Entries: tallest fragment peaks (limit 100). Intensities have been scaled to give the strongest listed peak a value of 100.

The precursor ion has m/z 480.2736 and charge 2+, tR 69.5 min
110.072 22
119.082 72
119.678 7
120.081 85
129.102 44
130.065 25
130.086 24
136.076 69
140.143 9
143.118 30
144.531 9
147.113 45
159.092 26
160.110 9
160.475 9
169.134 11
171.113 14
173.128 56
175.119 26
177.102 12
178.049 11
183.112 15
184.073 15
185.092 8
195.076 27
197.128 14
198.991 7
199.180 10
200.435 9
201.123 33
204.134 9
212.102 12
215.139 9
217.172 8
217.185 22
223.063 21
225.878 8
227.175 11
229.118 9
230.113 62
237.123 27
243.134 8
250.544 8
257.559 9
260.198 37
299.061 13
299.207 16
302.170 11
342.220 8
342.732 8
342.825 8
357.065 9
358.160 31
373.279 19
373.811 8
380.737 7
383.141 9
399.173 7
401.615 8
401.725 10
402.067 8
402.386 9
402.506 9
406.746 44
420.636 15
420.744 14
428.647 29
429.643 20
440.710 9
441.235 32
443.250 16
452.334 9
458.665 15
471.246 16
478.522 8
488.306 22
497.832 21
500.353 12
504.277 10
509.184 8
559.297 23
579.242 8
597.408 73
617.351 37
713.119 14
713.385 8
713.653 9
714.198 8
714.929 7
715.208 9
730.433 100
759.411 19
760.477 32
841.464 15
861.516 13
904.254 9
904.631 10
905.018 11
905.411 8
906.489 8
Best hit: TQLEDILK
ID confidence: confident, 99%
Modified residues: none
Elemental formula: C42H74N10O15
Error: -0.9 ppm
Matched intensity: 25%
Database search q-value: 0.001
What each peak is:
730.43,y6
230.11,b2
147.11,y1
129.10,y1-18
260.20,y2
617.35,y5
358.16,internal-LED
130.09,y1-17
488.31,y4
373.28,y3
471.25,internal-LEDI
841.46,y7-17
420.74,y7-18^2+
212.10,b2-18

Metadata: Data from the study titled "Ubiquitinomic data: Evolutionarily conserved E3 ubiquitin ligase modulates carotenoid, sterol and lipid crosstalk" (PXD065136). This sample is of Phaffia rhodozyma origin. Sample conditions: strain: CBS 6938; genotype: wild type; material: cells; time: 12 h culture; extract: K-ε-GG ubiquitin remnant peptide enrichment. Protein digestion was performed with trypsin. MS2 spectra: HCD, acquired on Q Exactive HF-X.